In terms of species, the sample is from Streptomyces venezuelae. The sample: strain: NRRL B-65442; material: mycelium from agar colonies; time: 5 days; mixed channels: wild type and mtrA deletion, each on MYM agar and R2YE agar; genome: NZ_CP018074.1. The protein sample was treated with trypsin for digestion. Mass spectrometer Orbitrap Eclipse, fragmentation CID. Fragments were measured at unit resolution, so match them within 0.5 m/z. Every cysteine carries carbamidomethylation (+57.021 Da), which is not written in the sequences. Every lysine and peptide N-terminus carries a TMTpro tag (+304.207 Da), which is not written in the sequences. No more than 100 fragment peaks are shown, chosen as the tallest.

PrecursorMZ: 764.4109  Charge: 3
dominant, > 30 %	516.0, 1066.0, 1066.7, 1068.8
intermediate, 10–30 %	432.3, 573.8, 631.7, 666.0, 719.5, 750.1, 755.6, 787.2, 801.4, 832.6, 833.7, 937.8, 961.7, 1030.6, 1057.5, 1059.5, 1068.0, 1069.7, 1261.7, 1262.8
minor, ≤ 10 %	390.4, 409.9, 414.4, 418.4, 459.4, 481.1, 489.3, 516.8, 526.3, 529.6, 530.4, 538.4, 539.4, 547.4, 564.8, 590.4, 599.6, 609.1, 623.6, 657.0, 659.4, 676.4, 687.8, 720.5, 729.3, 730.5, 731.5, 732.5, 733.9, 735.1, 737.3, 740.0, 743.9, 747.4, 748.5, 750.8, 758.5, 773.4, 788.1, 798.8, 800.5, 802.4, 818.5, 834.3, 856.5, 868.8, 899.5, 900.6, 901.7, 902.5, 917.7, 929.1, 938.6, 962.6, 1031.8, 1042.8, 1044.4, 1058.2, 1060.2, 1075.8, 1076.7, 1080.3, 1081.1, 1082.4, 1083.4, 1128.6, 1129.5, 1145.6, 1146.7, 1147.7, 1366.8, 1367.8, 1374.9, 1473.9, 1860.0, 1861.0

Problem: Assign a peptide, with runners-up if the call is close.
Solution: LATELENADIVAAEDTRR
Confidence: confident

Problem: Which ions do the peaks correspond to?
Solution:
y3 432.3
y4 547.4
y5 676.4
y6 747.4
y7 818.5
y9 1030.6
y9 2+ 516.0
y10 1145.6
y11 2+ 609.1
y12 2+ 666.0
y13 2+ 730.5
y14 2+ 787.2
y17 2+ 937.8
b1 418.4
b2 489.3
b3 590.4
b4 719.5
b5 832.6
b6 961.7
b7 1075.8
b8 1146.7
b9 1261.7
b9 2+ 631.7
b10 1374.9
b11 1473.9
b15 1860.0
b17 2+ 1059.5
y3-H2O 414.4
y5-NH3 659.4
y7-H2O 800.5
y7-NH3 801.4
y8-H2O 899.5
y8-NH3 900.6
a1 390.4
y10 2+ or b8 2+ 573.8
b4 isotope 720.5
y7-NH3 isotope 802.4
y8-NH3 isotope 901.7
b6 isotope 962.6
b8 isotope 1147.7
b9 isotope 1262.8
b15 isotope 1861.0

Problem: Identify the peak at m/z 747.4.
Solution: m/z 747.4: y6, the last 6 residues (AEDTRR), charge 1+.